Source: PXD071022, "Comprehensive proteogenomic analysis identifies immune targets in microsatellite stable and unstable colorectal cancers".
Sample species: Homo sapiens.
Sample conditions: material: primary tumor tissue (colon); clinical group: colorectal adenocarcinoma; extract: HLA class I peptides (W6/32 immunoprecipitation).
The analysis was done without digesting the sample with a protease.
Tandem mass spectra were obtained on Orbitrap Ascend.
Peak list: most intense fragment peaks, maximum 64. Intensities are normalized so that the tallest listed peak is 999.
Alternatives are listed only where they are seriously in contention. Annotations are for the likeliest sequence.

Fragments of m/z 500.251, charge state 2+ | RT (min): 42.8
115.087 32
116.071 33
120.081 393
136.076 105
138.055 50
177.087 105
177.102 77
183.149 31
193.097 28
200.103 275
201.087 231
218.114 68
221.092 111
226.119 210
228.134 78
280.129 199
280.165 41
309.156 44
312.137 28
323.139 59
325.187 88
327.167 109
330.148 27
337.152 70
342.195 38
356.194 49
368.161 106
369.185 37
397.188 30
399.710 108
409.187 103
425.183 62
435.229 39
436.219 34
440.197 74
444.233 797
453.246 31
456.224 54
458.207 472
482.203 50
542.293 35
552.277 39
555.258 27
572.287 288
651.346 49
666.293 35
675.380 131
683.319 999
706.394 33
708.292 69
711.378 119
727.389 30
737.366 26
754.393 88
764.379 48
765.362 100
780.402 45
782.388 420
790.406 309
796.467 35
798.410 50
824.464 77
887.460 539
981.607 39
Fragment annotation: {"y2": 218.114, "y5": 542.293, "b3": 330.148, "b4": 458.207, "b5": 555.258, "b6": 683.319, "b7": 782.388, "y2-H2O": 200.103, "y2-NH3": 201.087, "b3-H2O": 312.137, "b4-H2O": 440.197, "b6-NH3": 666.293, "b7-H2O": 764.379, "b7-NH3": 765.362, "a7": 754.393, "int PTQ-H2O": 309.156, "int PQV": 325.187, "int PTQ": 327.167, "int QVQ": 356.194, "int QPQV": 453.246, "int PTQPQ": 552.277, "int PTQPQV": 651.346}
Likeliest peptide: MPTQPQVQA
Confidence: 98%
Could also be: none in contention
Modifications: none | Theoretical neutral mass: 998.4855 Da | Matched intensity: 41% | Taxon: Homo sapiens | Order not fixed by the main ion series: M1-T3, Q8-A9